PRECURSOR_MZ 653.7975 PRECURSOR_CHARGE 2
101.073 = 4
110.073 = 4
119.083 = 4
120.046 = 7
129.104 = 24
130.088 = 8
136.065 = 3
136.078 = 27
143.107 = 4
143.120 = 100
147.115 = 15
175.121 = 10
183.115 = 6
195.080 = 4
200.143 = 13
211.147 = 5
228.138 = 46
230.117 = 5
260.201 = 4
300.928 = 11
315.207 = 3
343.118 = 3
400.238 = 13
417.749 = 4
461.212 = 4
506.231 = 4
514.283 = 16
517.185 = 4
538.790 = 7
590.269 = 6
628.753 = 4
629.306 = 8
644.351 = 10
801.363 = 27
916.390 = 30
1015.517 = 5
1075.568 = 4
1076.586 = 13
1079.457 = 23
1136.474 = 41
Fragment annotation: 175.121: y1, 400.238: y3, 514.283: y4, 629.306: y5, 801.363: y7, 916.390: y8, 1079.457: y9, 1136.474: y10, 228.138: b2, 506.231: b4, 143.120: a1, 200.143: a2, 101.073: Q immonium, 136.078: Y immonium
Best match: [Carbamidomethyl]-LGYDGDDNPQR
Chance of being right: 80%
Observed mass: 1305.580 Da

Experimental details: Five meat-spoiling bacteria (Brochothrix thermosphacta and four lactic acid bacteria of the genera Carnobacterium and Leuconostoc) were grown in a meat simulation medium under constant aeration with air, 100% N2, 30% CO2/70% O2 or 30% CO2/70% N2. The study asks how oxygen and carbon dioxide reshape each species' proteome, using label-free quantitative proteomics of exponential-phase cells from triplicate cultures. Sample conditions: material: bacterial cells; medium: meat simulation medium; time: exponential growth phase. enzyme=trypsin. The peptide ions were fragmented by HCD; the mass spectrometer was Q Exactive HF-X.